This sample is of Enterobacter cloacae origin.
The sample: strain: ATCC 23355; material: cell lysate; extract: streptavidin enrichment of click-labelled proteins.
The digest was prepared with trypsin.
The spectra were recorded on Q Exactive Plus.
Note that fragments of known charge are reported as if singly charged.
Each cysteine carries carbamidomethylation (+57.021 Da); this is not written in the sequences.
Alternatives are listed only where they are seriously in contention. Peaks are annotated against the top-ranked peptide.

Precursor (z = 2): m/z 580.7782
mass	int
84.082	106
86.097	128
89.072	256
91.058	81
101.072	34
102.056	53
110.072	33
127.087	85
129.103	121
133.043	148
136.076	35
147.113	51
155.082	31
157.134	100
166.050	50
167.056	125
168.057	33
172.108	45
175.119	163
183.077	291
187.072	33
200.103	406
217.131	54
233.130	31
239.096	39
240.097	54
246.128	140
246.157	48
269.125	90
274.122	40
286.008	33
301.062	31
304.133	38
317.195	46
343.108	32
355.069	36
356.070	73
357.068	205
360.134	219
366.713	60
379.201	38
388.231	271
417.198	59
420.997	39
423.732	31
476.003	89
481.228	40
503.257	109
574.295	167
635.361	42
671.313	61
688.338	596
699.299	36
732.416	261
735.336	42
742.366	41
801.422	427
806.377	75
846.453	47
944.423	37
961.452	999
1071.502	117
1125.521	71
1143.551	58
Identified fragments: y1 = 175.119 | y2 = 246.157 | y3 = 317.195 | y4 = 388.231 | y5 = 503.257 | y6 = 574.295 | y7 = 688.338 | y8 = 801.422 | y9 = 961.452 | y9++ = 481.228 | b2 = 200.103 | b3 = 360.134 | y7-NH3 = 671.313 | y9-NH3 = 944.423 | y10-H2O = 1071.502 | b2-NH3 = 183.077 | b3-NH3 = 343.108 | a2 = 172.108 | AD internal = 187.072 | CL-CO internal = 246.128 | CL internal = 274.122 | L/I immonium = 86.097 | Q immonium = 101.072 | C(cam) immonium = 133.043
Best hit: AQCLNADAAAR (confidence 99%)
Modifications: only the fixed ones
Molecular formula: C45H77N17O17S
Precursor mass error: +1.2 ppm
Intensity explained: 62%
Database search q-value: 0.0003
Protein's organism: Enterobacter cloacae
Observed mass: 1159.542 Da
Residues the ladder does not order: A1-Q2